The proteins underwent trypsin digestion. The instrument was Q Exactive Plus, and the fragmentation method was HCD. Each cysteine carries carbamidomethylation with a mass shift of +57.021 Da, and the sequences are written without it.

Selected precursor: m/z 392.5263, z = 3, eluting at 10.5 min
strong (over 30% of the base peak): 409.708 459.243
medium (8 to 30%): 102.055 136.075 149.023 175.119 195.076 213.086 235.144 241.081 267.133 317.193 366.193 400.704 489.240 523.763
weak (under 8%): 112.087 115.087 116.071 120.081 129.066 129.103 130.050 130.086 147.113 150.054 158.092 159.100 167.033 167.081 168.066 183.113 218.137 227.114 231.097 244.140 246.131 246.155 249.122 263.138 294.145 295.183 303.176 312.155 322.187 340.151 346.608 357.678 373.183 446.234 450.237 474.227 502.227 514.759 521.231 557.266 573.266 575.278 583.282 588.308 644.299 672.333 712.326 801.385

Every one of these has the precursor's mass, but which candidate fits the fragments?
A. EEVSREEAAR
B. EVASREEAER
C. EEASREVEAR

Final answer: A, EEVSREEAAR. Matching b and y ions: 10 for A, 5 for B and 6 for C.

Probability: 0.99
Peak identities: y1 = 175.119 | y2 = 246.155 | y3 = 317.193 | y3++ = 159.100 | y4 = 446.234 | y5 = 575.278 | y6++ = 366.193 | y7++ = 409.708 | y8++ = 459.243 | y9++ = 523.763 | y1-NH3 = 158.092 | y5-H2O = 557.266 | y6-NH3++ = 357.678 | y7-NH3 = 801.385 | y7-H2O++ = 400.704 | y8-H2O++ = 450.237 | y9-H2O++ = 514.759 | b2-H2O = 241.081 | b3-H2O = 340.151 | b5-H2O = 583.282 | b6-H2O = 712.326 | a1 = 102.055 | a2 = 231.097 | internal-SR = 244.140 | internal-SRE = 373.183 | internal-SREE = 502.227 | immonium R-NH3 = 112.087